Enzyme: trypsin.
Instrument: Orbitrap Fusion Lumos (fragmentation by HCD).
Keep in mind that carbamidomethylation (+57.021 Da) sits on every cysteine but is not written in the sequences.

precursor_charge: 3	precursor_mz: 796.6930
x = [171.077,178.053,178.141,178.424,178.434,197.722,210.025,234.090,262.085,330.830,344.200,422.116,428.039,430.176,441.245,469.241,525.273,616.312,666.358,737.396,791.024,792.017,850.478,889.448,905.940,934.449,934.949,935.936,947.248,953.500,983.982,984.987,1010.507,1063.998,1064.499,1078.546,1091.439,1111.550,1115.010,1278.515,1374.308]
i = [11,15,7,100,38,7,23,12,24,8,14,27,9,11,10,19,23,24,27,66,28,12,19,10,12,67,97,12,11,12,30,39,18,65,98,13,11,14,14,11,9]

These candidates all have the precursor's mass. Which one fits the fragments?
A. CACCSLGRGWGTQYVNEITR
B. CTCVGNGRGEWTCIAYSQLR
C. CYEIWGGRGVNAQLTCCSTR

Option B.

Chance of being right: 0.99
Peak labels: 666.358 (y5) | 737.396 (y6) | 850.478 (y7) | 1010.507 (y8) | 1111.550 (y9) | 905.940 (y15++) | 934.449 (y16++) | 983.982 (y17++) | 1063.998 (y18++) | 262.085 (b2) | 422.116 (b3) | 1091.439 (b10) | 234.090 (a2) | 791.024 (precursor-NH3+++) | 934.949 (y16++ M+1) | 1064.499 (y18++ M+1)